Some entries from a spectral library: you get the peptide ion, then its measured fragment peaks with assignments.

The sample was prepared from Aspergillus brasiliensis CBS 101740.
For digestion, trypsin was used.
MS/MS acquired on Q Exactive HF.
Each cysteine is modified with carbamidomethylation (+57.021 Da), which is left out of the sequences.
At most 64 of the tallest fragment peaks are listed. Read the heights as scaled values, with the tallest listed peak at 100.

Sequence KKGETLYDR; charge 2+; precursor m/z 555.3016
84.081 87 "Imm-K-NH3"
84.987 17
86.250 16
94.640 14
119.925 13
121.625 18
127.370 11
129.102 56
137.935 12
164.245 13
169.635 12
175.119 30 "y1"
175.532 13
183.932 13
201.531 13
239.655 12
302.589 49
455.437 13
491.252 39 "y8^2"
501.324 13
576.308 15
638.133 14
667.348 18 "y5"
853.408 100 "y7"
981.494 32 "y8"
982.518 16
1034.501 15
Assignment confidence: 99%

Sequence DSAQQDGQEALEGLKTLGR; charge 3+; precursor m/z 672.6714
159.092 25
175.070 34 "a2"
175.118 63 "y1"
185.055 42 "b2-H2O"
197.128 42
200.103 27
203.068 30 "b2"
215.139 59
225.124 43
226.545 24
243.136 37
256.092 35 "b3-H2O"
423.191 23
441.201 33
446.271 34 "y4"
487.293 24
529.314 24 "y10^2"
562.590 24
574.319 78
650.364 41
663.363 43
686.382 53 "y13^2"
743.893 49 "y14^2"
744.473 43 "y7"
763.436 29
764.437 35
772.454 100
799.412 32 "y15-NH3^2"
808.415 41
863.941 37
873.509 64 "y8"
882.360 30
901.501 34
972.557 29
986.596 31 "y9"
1016.536 64
1186.667 30 "y11"
Assignment confidence: 99%